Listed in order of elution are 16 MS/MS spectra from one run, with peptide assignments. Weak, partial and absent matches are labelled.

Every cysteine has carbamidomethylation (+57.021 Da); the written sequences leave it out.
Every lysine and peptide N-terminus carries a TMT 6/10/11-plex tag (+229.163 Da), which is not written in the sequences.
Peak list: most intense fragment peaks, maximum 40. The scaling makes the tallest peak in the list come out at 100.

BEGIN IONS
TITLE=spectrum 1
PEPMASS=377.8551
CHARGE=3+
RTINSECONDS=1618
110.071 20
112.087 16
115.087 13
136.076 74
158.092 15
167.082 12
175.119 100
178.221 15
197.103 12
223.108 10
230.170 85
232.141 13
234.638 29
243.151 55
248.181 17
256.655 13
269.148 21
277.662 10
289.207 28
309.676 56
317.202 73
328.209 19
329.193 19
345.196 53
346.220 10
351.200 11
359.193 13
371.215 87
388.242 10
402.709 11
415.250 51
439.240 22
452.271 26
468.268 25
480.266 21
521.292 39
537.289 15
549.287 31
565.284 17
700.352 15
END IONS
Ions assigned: 175.12 = y_1; 388.24 = y_3; 243.15 = y_4++; 317.20 = b_1; 480.27 = b_2; 158.09 = y_1-NH3; 371.22 = y_3-NH3; 468.27 = y_4-NH3; 234.64 = y_4-NH3++; 277.66 = y_5-H3PO4++; 359.19 = y_6-H3PO4++; 549.29 = b_3-H3PO4; 289.21 = a_1; 452.27 = a_2; 345.20 = parent-H3PO4+++; 112.09 = R-NH3 immonium; 136.08 = Y immonium; 230.17 = whole tag
Ranked matches:
1. SYS(+79.97)PGRR - high, 99%
PTMs: phosphorylation on S3 | Precursor mass error: -0.2 ppm | Backbone bonds with an ion: 5 of 6

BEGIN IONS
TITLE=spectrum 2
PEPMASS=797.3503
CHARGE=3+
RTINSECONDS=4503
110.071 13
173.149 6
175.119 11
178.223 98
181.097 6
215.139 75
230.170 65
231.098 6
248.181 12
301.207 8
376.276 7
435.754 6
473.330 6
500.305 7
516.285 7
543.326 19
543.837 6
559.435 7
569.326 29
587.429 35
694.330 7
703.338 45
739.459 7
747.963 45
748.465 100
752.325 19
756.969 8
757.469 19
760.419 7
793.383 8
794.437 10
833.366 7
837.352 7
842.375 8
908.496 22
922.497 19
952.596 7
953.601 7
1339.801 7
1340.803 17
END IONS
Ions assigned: 215.14 = y_2; 301.21 = b_1; 500.31 = b_3; 752.33 = b_12++; 569.33 = b_4-H3PO4; 794.44 = b_6-H3PO4; 922.50 = b_7-H3PO4; 703.34 = b_12-H3PO4++; 842.38 = b_14-H2O++; 110.07 = H immonium; 230.17 = whole tag
Ranked matches:
1. AAQS(+79.97)PQQHSSGDPTEEESPV - fairly high, 90%
PTMs: phosphorylation on S4 | Precursor mass error: +0.7 ppm | Backbone bonds with an ion: 4 of 19

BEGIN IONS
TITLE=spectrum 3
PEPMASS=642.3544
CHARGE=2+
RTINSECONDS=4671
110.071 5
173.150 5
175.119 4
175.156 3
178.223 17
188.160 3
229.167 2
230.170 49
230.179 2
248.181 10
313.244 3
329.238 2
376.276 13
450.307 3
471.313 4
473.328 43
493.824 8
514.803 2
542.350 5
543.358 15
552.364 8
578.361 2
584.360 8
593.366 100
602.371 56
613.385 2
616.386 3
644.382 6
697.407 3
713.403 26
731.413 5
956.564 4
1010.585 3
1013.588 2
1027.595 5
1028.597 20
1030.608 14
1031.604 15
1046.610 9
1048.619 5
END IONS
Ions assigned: 376.28 = y_1; 473.33 = y_2; 644.38 = b_4; 542.35 = y_3-H3PO4; 713.40 = b_5-H3PO4; 616.39 = a_4; 593.37 = parent-H3PO4++; 230.17 = whole tag
Ranked matches:
1. TAELS(+79.97)PK - fairly high, 95%
PTMs: phosphorylation on S5 | Precursor mass error: +0.2 ppm | Backbone bonds with an ion: 3 of 6

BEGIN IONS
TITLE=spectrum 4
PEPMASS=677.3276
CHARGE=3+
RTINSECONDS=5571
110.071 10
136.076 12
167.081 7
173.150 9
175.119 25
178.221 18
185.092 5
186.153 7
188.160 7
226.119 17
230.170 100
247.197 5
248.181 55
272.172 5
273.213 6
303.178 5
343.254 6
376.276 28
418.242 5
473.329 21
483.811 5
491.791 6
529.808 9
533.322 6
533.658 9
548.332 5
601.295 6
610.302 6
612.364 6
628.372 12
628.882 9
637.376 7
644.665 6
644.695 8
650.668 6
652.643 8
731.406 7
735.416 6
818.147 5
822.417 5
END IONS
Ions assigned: 175.12 = y_1; 418.24 = y_4; 731.41 = y_7; 601.30 = b_8-H3PO4++; 644.67 = parent-H3PO4+++; 230.17 = whole tag
Ranked matches:
1. TRS(+79.97)LECQDALETAAR - low, 40%
2. T(+79.97)RSLECQDALETAAR - very low, 20%
3. something unlisted - low, 40%

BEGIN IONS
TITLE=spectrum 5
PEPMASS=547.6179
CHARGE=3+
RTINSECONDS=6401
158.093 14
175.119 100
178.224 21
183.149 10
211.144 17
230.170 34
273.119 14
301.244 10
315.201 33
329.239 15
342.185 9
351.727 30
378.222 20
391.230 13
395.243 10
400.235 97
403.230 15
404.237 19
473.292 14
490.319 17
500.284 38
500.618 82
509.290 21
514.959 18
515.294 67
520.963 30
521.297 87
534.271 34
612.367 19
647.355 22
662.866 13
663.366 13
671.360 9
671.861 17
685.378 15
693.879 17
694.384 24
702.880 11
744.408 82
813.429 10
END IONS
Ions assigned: 175.12 = y_1; 403.23 = y_3; 534.27 = y_4; 647.36 = y_5; 744.41 = y_6; 329.24 = b_1; 473.29 = b_3; 315.20 = b_4++; 158.09 = y_1-NH3; 273.12 = y_2-NH3; 813.43 = y_7-H3PO4; 612.37 = b_4-NH3; 400.24 = b_6-H3PO4++; 301.24 = a_1; 514.96 = parent-H3PO4+++; 183.15 = internal PL-CO; 211.14 = internal PL; 342.19 = internal PLM; 230.17 = whole tag
Ranked matches:
1. VSGRTS(+79.97)PLMLDR - fairly high, 95%
PTMs: phosphorylation on S6 | Precursor mass error: -0.1 ppm | Backbone bonds with an ion: 8 of 11

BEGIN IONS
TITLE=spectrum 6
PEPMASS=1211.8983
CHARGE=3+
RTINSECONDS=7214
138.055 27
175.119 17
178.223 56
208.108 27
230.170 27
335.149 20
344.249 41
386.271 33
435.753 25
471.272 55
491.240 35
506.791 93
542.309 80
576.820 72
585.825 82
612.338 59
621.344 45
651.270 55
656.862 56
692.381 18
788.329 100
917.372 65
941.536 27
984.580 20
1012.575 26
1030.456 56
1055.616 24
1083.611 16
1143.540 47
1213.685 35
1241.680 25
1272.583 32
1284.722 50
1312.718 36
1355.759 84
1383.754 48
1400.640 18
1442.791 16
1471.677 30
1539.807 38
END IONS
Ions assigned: 175.12 = y_1; 335.15 = y_2; 491.24 = y_4; 651.27 = y_5; 788.33 = y_6; 917.37 = y_7; 1030.46 = y_8; 1143.54 = y_9; 1272.58 = y_10; 1400.64 = y_11; 1471.68 = y_12; 386.27 = b_1; 435.75 = b_7++; 941.54 = b_8; 471.27 = b_8++; 1012.58 = b_9; 506.79 = b_9++; 1083.61 = b_10; 542.31 = b_10++; 585.83 = b_11++; 1241.68 = b_12; 621.34 = b_12++; 1312.72 = b_13; 656.86 = b_13++; 1383.75 = b_14; 692.38 = b_14++; 576.82 = b_11-H2O++; 612.34 = b_12-H2O++; 1539.81 = b_16-H3PO4; 984.58 = a_9; 1055.62 = a_10; 1213.69 = a_12; 1284.72 = a_13; 1355.76 = a_14; 230.17 = whole tag
Ranked matches:
1. RPAASSAAAASAAASS(+79.97)PAGGGGEAQELLEHCGVCR - fairly high, 95%
2. RPAASSAAAASAAAS(+79.97)SPAGGGGEAQELLEHCGVCR - very low, 5%
PTMs: phosphorylation on S16 | Precursor mass error: +1.8 ppm | Backbone bonds with an ion: 20 of 34

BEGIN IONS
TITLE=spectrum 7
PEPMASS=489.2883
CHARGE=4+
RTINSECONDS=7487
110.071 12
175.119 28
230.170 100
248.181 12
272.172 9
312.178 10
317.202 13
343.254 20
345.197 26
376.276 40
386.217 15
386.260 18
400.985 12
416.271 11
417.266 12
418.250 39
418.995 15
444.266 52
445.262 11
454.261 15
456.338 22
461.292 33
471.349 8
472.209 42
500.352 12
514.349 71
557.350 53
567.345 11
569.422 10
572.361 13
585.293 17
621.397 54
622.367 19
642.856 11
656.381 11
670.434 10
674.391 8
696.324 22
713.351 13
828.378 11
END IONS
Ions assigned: 175.12 = y_1; 312.18 = y_2; 472.21 = y_3; 585.29 = y_4; 713.35 = y_5; 828.38 = y_6; 642.86 = y_8++; 345.20 = b_1; 444.27 = b_2; 557.35 = b_3; 670.43 = b_4; 514.35 = b_5++; 621.40 = b_7++; 696.32 = y_5-NH3; 317.20 = a_1; 416.27 = a_2; 471.35 = internal IK; 572.36 = internal KVD; 110.07 = H immonium; 230.17 = whole tag
Ranked matches:
1. DVIIKVDQICHR - high, 99%
PTMs: only the fixed ones | Precursor mass error: +0.3 ppm | Backbone bonds with an ion: 11 of 11

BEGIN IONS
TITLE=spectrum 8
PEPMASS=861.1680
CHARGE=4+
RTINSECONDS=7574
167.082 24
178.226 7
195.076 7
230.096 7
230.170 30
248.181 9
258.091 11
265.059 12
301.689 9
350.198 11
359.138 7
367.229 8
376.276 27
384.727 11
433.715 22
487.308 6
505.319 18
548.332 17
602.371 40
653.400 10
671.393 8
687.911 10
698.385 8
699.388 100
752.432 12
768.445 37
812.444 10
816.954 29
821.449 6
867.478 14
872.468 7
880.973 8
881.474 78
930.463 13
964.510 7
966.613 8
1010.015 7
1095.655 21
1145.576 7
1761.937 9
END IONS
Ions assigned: 376.28 = y_1; 505.32 = y_2; 602.37 = y_3; 301.69 = y_3++; 433.72 = y_5++; 367.23 = b_1; 966.61 = b_4; 1095.66 = b_5; 548.33 = b_5++; 653.40 = b_7++; 930.46 = b_11++; 487.31 = y_2-H2O; 671.39 = y_4-H3PO4; 768.45 = y_5-H3PO4; 384.73 = y_5-H3PO4++; 687.91 = b_8-H3PO4++; 752.43 = b_9-H3PO4++; 816.95 = b_10-H3PO4++; 1761.94 = b_11-H3PO4; 881.47 = b_11-H3PO4++; 1010.02 = b_13-H3PO4++; 230.10 = internal PC-CO; 258.09 = internal PC; 265.06 = internal PS(+79.97); 359.14 = internal PCT; 230.17 = whole tag
Ranked matches:
1. HIKEEPLS(+79.97)EEEPCTSTAVPS(+79.97)PEK - high, 99%
PTMs: phosphorylation on S8 and phosphorylation on S20 | Precursor mass error: -0.1 ppm | Backbone bonds with an ion: 9 of 22

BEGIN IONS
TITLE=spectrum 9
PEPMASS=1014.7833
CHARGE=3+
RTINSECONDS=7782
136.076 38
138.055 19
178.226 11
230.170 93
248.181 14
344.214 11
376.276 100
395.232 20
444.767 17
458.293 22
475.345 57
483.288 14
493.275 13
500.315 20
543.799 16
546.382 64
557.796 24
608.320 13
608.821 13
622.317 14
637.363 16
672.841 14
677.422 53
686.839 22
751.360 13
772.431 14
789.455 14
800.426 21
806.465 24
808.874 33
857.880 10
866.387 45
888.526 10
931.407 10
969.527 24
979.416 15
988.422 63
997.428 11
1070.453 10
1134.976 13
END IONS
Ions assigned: 376.28 = y_1; 475.35 = y_2; 546.38 = y_3; 677.42 = y_4; 806.47 = y_5; 969.53 = y_6; 344.21 = b_1; 500.32 = b_2; 483.29 = b_2-NH3; 637.36 = b_4-NH3; 800.43 = b_5-NH3; 493.28 = b_7-H3PO4++; 557.80 = b_8-H3PO4++; 622.32 = b_9-H3PO4++; 686.84 = b_10-H3PO4++; 751.36 = b_11-H3PO4++; 808.87 = b_12-H3PO4++; 866.39 = b_13-H3PO4++; 988.42 = b_15-H3PO4++; 136.08 = Y immonium; 230.17 = whole tag
Ranked matches:
1. NRPGYVS(+79.97)EEEEDDEDYEMAVK - high, 99%
PTMs: phosphorylation on S7 | Precursor mass error: +0.8 ppm | Backbone bonds with an ion: 8 of 20

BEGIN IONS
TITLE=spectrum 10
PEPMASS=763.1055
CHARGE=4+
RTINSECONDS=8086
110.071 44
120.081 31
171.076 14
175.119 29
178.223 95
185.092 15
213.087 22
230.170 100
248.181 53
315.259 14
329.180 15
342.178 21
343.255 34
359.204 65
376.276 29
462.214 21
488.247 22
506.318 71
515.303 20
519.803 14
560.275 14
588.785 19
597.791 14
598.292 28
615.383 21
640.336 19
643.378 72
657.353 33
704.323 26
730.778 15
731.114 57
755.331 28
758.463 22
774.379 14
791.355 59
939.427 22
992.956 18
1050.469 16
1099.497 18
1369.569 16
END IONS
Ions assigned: 175.12 = y_1; 359.20 = y_3; 488.25 = y_4; 704.32 = y_6; 791.36 = y_7; 755.33 = b_4; 462.21 = b_6++; 597.79 = b_9++; 342.18 = y_3-NH3; 657.35 = b_4-H3PO4; 329.18 = b_4-H3PO4++; 560.28 = b_8-H2O++; 588.79 = b_9-H2O++; 120.08 = F immonium; 230.17 = whole tag
Ranked matches:
1. RS(+79.97)SDPALTGLSTSVSDNNFSSEEPSR - low, 50%
2. RSS(+79.97)DPALTGLSTSVSDNNFSSEEPSR - low, 40%

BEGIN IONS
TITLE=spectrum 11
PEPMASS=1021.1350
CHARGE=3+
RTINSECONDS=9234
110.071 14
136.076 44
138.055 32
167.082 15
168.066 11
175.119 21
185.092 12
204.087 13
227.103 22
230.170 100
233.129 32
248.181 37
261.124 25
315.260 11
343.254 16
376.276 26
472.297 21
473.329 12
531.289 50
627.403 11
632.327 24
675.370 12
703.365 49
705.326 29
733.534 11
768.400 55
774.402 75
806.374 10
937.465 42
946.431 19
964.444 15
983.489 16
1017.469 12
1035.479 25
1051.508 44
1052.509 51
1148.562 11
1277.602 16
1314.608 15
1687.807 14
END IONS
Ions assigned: 175.12 = y_1; 531.29 = y_5; 343.25 = b_1; 472.30 = b_2; 632.33 = b_3; 703.37 = b_4; 774.40 = b_5; 937.47 = b_6; 1051.51 = b_7; 1148.56 = b_8; 1277.60 = b_9; 768.40 = y_8-H3PO4; 983.49 = y_10-H3PO4; 315.26 = a_1; 675.37 = a_4; 167.08 = internal PS-H2O; 185.09 = internal PS; 227.10 = internal PE; 233.13 = internal PY-CO; 261.12 = internal PY; 136.08 = Y immonium; 230.17 = whole tag; 1052.51 = b_7 isotope
Ranked matches:
1. IECAAYNPEPYLSNESQPAS(+79.97)PSTAR - high, 98%
PTMs: phosphorylation on S20 | Precursor mass error: +3.0 ppm | Backbone bonds with an ion: 11 of 24

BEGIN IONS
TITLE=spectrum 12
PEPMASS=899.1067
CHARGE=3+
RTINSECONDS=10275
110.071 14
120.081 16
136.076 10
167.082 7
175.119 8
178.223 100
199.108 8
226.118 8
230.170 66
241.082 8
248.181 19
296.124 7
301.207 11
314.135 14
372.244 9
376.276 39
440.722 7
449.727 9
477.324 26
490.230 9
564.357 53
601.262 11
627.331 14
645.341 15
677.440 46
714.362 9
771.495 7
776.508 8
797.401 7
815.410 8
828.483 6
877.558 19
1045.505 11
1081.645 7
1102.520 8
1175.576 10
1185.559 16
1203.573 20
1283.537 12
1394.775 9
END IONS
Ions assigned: 376.28 = y_1; 477.32 = y_2; 564.36 = y_3; 677.44 = y_4; 776.51 = y_5; 877.56 = y_6; 1081.65 = y_8; 1394.78 = y_11; 301.21 = b_1; 372.24 = b_2; 645.34 = b_5; 627.33 = b_5-H2O; 714.36 = b_6-H3PO4; 815.41 = b_7-H3PO4; 1045.51 = b_9-H3PO4; 1102.52 = b_10-H3PO4; 1203.57 = b_11-H3PO4; 1283.54 = b_11-H2O; 199.11 = internal TP; 296.12 = internal PTD-H2O; 314.14 = internal PTD; 120.08 = F immonium; 230.17 = whole tag
Ranked matches:
1. AASADS(+79.97)TTEGTPTDGFTVLSTK - medium, 75%
2. AASADST(+79.97)TEGTPTDGFTVLSTK - very low, 10%
3. AAS(+79.97)ADSTTEGTPTDGFTVLSTK - very low, 5%
4. AASADSTT(+79.97)EGTPTDGFTVLSTK - very low, 5%

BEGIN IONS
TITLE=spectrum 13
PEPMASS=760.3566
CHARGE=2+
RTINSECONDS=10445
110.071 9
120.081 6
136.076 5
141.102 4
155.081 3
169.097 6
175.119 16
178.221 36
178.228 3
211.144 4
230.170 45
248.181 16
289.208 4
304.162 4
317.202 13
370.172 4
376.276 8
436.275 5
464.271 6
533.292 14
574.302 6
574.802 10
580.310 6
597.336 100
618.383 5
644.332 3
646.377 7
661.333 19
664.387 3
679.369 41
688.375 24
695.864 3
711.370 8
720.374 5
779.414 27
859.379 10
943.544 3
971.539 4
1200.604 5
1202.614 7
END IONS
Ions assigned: 175.12 = y_1; 304.16 = y_2; 661.33 = y_5; 317.20 = b_1; 464.27 = b_2; 859.38 = b_5; 597.34 = y_5-CH4SO; 533.29 = b_3-H3PO4; 646.38 = b_4-H3PO4; 971.54 = b_7-H3PO4; 289.21 = a_1; 436.28 = a_2; 711.37 = parent-H3PO4++; 120.08 = F immonium; 230.17 = whole tag
Ranked matches:
1. SFS(+79.97)LDPLM(+15.99)ER - high, 99%
PTMs: phosphorylation on S3 and oxidation on M8 | Precursor mass error: -0.4 ppm | Backbone bonds with an ion: 5 of 9

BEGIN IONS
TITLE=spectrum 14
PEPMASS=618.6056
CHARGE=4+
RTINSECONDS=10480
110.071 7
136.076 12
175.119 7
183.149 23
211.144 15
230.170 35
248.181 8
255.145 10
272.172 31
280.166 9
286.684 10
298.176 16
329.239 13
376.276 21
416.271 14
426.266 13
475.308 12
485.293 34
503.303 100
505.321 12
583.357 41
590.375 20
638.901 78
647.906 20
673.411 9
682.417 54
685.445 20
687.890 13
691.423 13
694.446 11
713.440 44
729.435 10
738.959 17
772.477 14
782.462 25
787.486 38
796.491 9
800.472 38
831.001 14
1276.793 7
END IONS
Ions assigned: 175.12 = y_1; 272.17 = y_2; 583.36 = y_5; 687.89 = y_10++; 329.24 = b_1; 416.27 = b_2; 503.30 = b_3; 713.44 = b_5; 800.47 = b_6; 255.15 = y_2-NH3; 505.32 = y_7-H3PO4++; 590.38 = y_9-H3PO4++; 1276.79 = y_10-H3PO4; 638.90 = y_10-H3PO4++; 682.42 = y_11-H3PO4++; 738.96 = y_12-H3PO4++; 787.49 = y_13-H3PO4++; 831.00 = y_14-H3PO4++; 485.29 = b_3-H2O; 782.46 = b_6-H2O; 475.31 = a_3; 685.45 = a_5; 772.48 = a_6; 183.15 = internal PL-CO; 211.14 = internal PL; 280.17 = internal SPL-H2O; 298.18 = internal SPL; 230.17 = whole tag
Ranked matches:
1. VSSPLSPLSPGIKS(+79.97)PTIPR - high, 99%
PTMs: phosphorylation on S14 | Precursor mass error: -1.3 ppm | Backbone bonds with an ion: 9 of 18

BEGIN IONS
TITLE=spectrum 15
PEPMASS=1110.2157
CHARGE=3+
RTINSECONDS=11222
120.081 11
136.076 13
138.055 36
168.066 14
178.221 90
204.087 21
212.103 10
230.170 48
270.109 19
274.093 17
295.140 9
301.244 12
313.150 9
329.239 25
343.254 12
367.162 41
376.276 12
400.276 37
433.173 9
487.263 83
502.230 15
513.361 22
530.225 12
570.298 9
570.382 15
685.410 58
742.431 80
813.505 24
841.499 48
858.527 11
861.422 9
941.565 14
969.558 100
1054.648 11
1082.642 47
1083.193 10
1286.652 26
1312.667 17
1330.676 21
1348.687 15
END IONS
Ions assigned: 487.26 = y_5; 329.24 = b_1; 400.28 = b_2; 513.36 = b_3; 570.38 = b_4; 685.41 = b_5; 742.43 = b_6; 841.50 = b_7; 969.56 = b_8; 1082.64 = b_9; 570.30 = y_6-H3PO4; 1330.68 = y_14-H3PO4; 301.24 = a_1; 813.51 = a_7; 941.57 = a_8; 1054.65 = a_9; 212.10 = internal PGG; 270.11 = internal PGD; 313.15 = internal TPGG; 367.16 = internal PPGD; 433.17 = internal PGDY; 530.23 = internal PPGDY; 120.08 = F immonium; 136.08 = Y immonium; 230.17 = whole tag
Ranked matches:
1. VALGDGVQLPPGDYSTTPGGTLFSTT(+79.97)PGGTR - low, 50%
2. VALGDGVQLPPGDYSTT(+79.97)PGGTLFSTTPGGTR - very low, 15%
3. VALGDGVQLPPGDY(+79.97)STTPGGTLFSTTPGGTR - very low, 5%
4. VALGDGVQLPPGDYSTTPGGTLFS(+79.97)TTPGGTR - very low, 5%
5. something unlisted - very low, 25%

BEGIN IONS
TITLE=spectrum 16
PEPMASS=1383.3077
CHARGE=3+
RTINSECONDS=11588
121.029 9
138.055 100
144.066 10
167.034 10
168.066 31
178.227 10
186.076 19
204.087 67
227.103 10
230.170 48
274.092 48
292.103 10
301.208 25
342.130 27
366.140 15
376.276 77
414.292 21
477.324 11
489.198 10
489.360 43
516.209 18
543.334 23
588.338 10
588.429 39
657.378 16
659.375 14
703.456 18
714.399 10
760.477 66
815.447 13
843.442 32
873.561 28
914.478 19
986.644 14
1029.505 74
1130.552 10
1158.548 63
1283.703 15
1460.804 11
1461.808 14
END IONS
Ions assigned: 376.28 = y_1; 489.36 = y_2; 588.43 = y_3; 703.46 = y_4; 760.48 = y_5; 873.56 = y_6; 986.64 = y_7; 1460.80 = y_11; 301.21 = b_1; 414.29 = b_2; 543.33 = b_3; 657.38 = b_4; 714.40 = b_5; 843.44 = b_6; 914.48 = b_7; 1029.51 = b_8; 1158.55 = b_9; 815.45 = a_6; 1130.55 = a_9; 227.10 = internal EP; 342.13 = internal DEP; 489.20 = internal PEDF; 230.17 = whole tag; 1461.81 = y_11 isotope
Ranked matches:
1. ALENGEADEPS(+79.97)FSDPEDFVDDVSEEELLGDVLK - low, 55%
2. ALENGEADEPSFS(+79.97)DPEDFVDDVSEEELLGDVLK - low, 40%

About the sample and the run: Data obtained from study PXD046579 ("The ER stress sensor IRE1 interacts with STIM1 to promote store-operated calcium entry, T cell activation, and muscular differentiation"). The sample comes from Mus musculus. Phosphoproteomic comparison of IRE1 knockout mouse embryonic fibroblasts with knockout cells re-expressing HA-tagged IRE1, grown in 25 mM glucose medium. Biological replicates of both genotypes were TMT-labelled, pooled and analysed in a single multiplexed run after phosphopeptide enrichment. Recorded for this sample: strain: mouse embryonic fibroblasts; material: cells; medium: 25 mM glucose medium; extract: Fe-NTA phosphopeptide enrichment; mixed genotypes: IRE1 knockout and IRE1 knockout with IRE1-HA re-expression. Protein digestion was performed with trypsin. Recorded with HCD fragmentation (instrument: Orbitrap Fusion Lumos).